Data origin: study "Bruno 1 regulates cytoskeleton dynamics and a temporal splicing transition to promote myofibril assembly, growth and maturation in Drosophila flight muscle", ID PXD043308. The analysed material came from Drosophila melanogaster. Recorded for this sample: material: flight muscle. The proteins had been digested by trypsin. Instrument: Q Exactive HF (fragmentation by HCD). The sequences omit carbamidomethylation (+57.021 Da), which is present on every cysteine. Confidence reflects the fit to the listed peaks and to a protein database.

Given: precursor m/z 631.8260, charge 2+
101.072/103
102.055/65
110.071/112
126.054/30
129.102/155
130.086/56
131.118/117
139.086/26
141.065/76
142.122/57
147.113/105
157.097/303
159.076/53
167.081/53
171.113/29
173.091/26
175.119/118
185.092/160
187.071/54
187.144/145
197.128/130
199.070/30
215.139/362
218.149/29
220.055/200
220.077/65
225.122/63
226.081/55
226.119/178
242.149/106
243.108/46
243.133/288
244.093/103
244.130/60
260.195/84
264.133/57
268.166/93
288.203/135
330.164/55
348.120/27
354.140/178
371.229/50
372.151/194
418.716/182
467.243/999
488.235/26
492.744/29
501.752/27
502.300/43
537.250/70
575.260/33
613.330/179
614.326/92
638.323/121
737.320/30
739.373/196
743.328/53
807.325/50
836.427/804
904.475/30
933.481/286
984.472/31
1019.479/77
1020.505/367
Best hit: LESPPTTFSQR
Estimated probability: 99%
Close rivals: none close
PTMs: none | Monoisotopic mass: 1261.6303 Da | Precursor mass error: +5.7 ppm | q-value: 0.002 | Residues the ladder does not order: L1-E2, T7-Q10
Identified fragments: 101.072: imm Q, 102.055: imm E, 157.097: int(SP-CO), 167.081: int(SP-H2O), 175.119: y1+, 185.092: int(SP), 215.139: a2+, 225.122: b2-H2O+, 243.133: b2+, 330.164: b3+, 418.716: y7++, 467.243: y8++, 501.752: y9-H2O++, 638.323: y5+, 739.373: y6+, 836.427: y7+, 933.481: y8+, 1020.505: y9+